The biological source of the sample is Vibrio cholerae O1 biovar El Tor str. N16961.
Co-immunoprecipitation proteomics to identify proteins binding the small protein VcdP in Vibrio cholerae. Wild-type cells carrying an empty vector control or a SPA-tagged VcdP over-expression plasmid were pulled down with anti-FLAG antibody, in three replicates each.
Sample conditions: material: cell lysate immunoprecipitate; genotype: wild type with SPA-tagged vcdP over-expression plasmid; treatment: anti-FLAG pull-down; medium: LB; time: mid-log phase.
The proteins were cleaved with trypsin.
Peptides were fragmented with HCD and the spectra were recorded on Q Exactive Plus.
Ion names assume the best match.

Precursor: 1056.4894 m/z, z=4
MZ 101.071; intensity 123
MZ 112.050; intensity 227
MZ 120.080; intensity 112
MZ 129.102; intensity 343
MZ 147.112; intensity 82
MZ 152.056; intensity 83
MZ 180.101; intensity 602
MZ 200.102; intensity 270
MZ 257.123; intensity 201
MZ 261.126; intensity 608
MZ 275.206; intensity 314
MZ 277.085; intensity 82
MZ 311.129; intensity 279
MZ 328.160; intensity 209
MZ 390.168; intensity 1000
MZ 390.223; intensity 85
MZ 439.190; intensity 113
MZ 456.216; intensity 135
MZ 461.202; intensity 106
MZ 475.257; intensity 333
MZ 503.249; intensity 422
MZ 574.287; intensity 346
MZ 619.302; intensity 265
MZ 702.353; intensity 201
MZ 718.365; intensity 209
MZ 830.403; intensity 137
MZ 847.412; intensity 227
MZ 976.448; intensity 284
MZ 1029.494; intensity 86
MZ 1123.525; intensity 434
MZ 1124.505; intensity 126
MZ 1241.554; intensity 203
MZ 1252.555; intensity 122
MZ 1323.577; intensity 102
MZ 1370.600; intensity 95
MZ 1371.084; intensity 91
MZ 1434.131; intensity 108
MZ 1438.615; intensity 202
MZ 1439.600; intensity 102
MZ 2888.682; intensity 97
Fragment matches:
147.112  y1
275.206  y2
619.302  y5
718.365  y6
847.412  y7
976.448  y8
1123.525  y9
1252.555  y10
1323.577  y11
1438.615  y12
1434.131  y27++
1370.600  y38+++
261.126  b2
390.168  b3
503.249  b4
574.287  b5
702.353  b6
830.403  b7
1029.494  b9
129.102  y1-H2O
475.257  a4
200.102  internal-AQ
257.123  internal-QQ
277.085  internal-M(ox)E
328.160  internal-AQQ
456.216  internal-AQQQ
461.202  internal-M(ox)EIA
101.071  imm Q
120.080  imm F
Call: LM(ox)EIAQQQAQAQGANAGQSSAKEDDVVDAEFEEVNDDKK, high, 90%
Elemental formula: C173H276N50O71S
Mass error: +1.0 ppm
Source protein: Chaperone protein DnaK (dnaK, O34241)
Species: Vibrio cholerae
Precursor neutral mass: 4221.928 Da
Stretches of unproven order: Q8-A9, Q10-Q12, G13-V27, N35-D37